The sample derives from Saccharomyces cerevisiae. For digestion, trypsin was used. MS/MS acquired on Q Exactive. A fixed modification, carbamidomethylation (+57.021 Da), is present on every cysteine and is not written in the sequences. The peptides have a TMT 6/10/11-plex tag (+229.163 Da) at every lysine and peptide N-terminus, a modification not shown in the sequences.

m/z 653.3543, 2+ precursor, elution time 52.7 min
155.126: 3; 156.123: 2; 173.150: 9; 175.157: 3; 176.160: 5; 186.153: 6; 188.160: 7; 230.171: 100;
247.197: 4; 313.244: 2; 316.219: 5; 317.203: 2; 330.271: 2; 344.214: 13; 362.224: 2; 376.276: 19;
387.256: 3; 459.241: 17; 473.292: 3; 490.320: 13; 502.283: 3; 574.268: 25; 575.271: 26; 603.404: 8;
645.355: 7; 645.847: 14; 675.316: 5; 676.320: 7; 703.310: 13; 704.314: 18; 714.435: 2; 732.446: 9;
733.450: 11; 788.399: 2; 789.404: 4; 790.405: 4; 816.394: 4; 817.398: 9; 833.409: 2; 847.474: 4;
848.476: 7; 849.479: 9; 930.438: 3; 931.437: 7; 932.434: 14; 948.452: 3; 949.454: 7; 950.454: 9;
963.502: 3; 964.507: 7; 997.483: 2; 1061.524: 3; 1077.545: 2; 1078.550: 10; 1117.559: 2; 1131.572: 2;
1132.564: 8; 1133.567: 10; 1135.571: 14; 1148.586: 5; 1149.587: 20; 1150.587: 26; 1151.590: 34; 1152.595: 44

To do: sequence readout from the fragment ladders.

The neutral mass calculated from the precursor m/z 653.3543 and charge 2+ is 1304.694 Da.

The y ladder begins at 19.018 (water plus a proton) and is read from the C-terminus:
y1 376.276: +357.258 = K(+229.16)
y2 490.320: +114.044 = N
y3 603.404: +113.084 = L/I
y4 732.446: +129.042 = E
y5 847.474: +115.028 = D
Step from the final y ion to the whole peptide (MH+): 458.23 = possibly D + N, after taking off the terminal +229.16

Take a proton (1.007) as the start and read the b series from the N-terminus:
b1 344.214: +343.207 = N with the terminal +229.16
b2 459.241: +115.027 = D
b3 574.268: +115.027 = D
b4 703.310: +129.042 = E
b5 816.394: +113.084 = L/I
b6 930.438: +114.044 = N
Step from the last b ion to MH+ less water: 357.25 = K(+229.16)

Sequence matched: NDDELNK (theoretical mass 1304.698 Da). The masses do not tell L from I, so that choice is not read from the ladders.

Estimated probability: 0.99
Identified fragments:
- 376.28: y1
- 490.32: y2
- 603.40: y3
- 732.45: y4
- 847.47: y5
- 344.21: b1
- 459.24: b2
- 574.27: b3
- 703.31: b4
- 816.39: b5
- 930.44: b6
- 473.29: y2-NH3
- 714.44: y4-H2O
- 316.22: a1
- 675.32: a4
- 788.40: a5
- 230.17: intact tag